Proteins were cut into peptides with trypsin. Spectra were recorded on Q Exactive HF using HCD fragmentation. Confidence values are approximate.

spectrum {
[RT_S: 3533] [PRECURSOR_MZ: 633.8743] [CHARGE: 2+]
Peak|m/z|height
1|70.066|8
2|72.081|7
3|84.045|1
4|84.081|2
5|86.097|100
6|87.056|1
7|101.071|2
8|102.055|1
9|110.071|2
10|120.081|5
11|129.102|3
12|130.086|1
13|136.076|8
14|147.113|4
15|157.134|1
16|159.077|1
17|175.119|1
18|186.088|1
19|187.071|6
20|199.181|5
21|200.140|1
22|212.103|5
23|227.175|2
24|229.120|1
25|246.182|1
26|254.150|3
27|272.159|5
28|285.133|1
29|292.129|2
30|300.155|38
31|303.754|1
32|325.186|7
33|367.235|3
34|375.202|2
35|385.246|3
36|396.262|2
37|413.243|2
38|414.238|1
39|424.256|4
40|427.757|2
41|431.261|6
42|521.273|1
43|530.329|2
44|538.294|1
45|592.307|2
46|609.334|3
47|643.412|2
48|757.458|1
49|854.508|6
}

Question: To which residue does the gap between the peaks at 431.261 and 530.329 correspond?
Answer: Peak-to-peak difference 99.068; matches valine (V), residue mass 99.068.

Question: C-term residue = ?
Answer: Residue: lysine (K).

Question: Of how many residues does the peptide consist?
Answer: The peptide has 12 residues.

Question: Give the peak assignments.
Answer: 70.066 (imm(P)), 72.081 (imm(V)), 84.081 (imm(K-NH3)), 86.097 (imm(L/I)), 87.056 (imm(N)), 129.102 (y1-H2O), 130.086 (y1-NH3), 147.113 (y1), 159.077 (a2), 186.088 (internal-NA), 187.071 (b2), 199.181 (internal-LI-CO), 212.103 (internal-PN), 227.175 (internal-LI), 229.120 (internal-DL), 246.182 (y2), 272.159 (a3), 300.155 (b3), 325.186 (internal-IPN), 385.246 (a4), 413.243 (b4), 414.238 (y4-NH3), 424.256 (internal-PNLV), 427.757 (y8^2), 431.261 (y4), 530.329 (y5), 538.294 (internal-PNLVN), 609.334 (internal-PNLVNA), 643.412 (y6), 757.458 (y7), 854.508 (y8)

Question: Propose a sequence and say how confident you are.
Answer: ADLIPNLVNAVK
Estimated probability: 0.99

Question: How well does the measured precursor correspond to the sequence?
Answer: The calculated m/z comes out at 633.8744, for an error of -0.2 ppm.